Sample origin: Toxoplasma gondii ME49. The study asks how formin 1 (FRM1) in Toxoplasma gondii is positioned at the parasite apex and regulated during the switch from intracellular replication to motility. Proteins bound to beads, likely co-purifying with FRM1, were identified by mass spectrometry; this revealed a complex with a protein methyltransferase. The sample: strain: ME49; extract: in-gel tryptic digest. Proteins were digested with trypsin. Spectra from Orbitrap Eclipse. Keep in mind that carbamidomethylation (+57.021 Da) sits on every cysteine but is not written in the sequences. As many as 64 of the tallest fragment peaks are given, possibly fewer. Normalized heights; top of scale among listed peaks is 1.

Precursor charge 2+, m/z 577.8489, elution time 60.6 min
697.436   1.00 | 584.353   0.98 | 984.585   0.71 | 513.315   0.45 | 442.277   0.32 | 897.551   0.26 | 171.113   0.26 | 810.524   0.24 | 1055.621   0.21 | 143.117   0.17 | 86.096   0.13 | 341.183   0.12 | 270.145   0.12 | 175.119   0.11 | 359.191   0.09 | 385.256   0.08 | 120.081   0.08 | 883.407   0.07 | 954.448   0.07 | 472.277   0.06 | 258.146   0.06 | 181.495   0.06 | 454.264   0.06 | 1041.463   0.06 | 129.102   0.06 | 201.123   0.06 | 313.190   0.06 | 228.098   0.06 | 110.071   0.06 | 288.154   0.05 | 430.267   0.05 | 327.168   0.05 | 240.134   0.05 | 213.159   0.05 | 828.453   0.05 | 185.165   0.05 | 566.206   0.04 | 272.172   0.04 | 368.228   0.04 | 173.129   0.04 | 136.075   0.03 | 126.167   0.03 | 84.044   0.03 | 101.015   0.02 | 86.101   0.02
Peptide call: VASSLLAAGPIR (99%)
Chemical formula: C51H91N15O15; Theoretical neutral mass: 1153.6819 Da; Matched intensity: 82%; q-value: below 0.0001; Protein: Uncharacterized protein (TGME49_203780, S8GE26); Residues: 347-358; Precursor neutral mass: 1153.683 Da
Assigned peaks: {"y1": 175.119, "y3": 385.256, "y4": 442.277, "y5": 513.315, "y6": 584.353, "y7": 697.436, "y8": 810.524, "y9": 897.551, "y10": 984.585, "y11": 1055.621, "b2": 171.113, "b3": 258.146, "y3-NH3": 368.228, "b3-H2O": 240.134, "b4-H2O": 327.168, "a2": 143.117, "SL-CO internal": 173.129, "SL internal": 201.123, "SSL-H2O internal": 270.145, "SSL internal": 288.154, "ASSL internal": 359.191, "immonium L/I": 86.096}